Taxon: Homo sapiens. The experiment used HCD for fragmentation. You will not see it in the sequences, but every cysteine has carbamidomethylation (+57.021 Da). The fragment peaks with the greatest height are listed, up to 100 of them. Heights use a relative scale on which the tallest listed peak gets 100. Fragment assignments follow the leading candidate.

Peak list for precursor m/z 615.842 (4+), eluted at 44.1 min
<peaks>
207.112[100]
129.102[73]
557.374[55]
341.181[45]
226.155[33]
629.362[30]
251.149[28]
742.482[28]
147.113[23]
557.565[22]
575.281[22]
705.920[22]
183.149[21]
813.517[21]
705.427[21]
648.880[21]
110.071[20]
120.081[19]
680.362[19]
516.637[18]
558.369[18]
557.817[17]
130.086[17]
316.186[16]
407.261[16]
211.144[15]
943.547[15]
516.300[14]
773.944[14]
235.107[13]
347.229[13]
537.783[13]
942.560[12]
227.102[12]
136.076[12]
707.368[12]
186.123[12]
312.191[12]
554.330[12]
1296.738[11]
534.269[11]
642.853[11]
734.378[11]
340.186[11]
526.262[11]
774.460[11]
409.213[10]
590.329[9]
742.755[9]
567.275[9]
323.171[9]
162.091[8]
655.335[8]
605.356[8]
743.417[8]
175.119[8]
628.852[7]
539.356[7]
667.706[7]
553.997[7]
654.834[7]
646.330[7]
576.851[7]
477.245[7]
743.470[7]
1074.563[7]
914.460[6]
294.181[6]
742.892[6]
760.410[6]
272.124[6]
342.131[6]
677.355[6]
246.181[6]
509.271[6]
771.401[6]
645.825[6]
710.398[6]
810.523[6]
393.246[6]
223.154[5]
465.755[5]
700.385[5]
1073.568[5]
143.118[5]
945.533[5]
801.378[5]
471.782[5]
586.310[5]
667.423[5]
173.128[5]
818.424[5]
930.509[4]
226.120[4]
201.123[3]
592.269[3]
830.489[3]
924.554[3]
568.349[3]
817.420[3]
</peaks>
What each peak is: y1 +K at 147.11, y2 +V at 246.18, y3 +T at 347.23, y7 at 742.48, y8 +A at 813.52, y8²⁺ at 407.26, y9 +E at 942.56, y9²⁺ at 471.78, y11²⁺ +PL at 576.85, y12²⁺ +G at 605.36, y13 +S at 1296.74, y13²⁺ at 648.88, y14²⁺ +L at 705.43, y15²⁺ +H at 773.94, y15³⁺ at 516.30, y16²⁺ +I at 830.49, y16³⁺ at 554.00, y18²⁺ +PE at 943.55, y18³⁺ at 629.36, y19³⁺ +D at 667.71, y20³⁺ +K at 710.40, y21³⁺ +P at 742.76, b2 +SF at 235.11, b5 +PKD at 575.28, b7 +PE at 801.38, b8 +I at 914.46, b9²⁺ +H at 526.26, b12²⁺ +LSG at 654.83, y1-H2O at 129.10, y1-NH3 at 130.09, y5-H2O at 539.36, y9-H2O at 924.55, b12-H2O²⁺ at 645.83, a2 at 207.11, LS-CO internal at 173.13, PL-CO internal at 183.15, GK internal at 186.12, LS internal at 201.12, PL internal at 211.14, IH-CO internal at 223.15, PK internal at 226.16, PE internal at 227.10, IH internal at 251.15, PIT-H2O internal at 294.18, PIT internal at 312.19, PEI internal at 340.19, PKD internal at 341.18, DPE internal at 342.13, PEIH internal at 477.25, PKDPE internal at 567.28, PEIHL internal at 590.33, PKDPEI internal at 680.36, immonium H at 110.07, immonium F at 120.08, y15³⁺ iso1 at 516.64, y16³⁺ iso1 at 554.33, b12-H2O²⁺ iso1 at 646.33, b12²⁺ iso1 at 655.34
Putative IDs:
* SFPKDPEIHLSGPLEAGKPITVK, 99%
Modified residues: none | Elemental formula: C113H182N28O33 | Backbone bonds with an ion: 16 of 22 | Protein match: Vascular cell adhesion protein 1 (VCAM1, P19320) | Protein's organism: Homo sapiens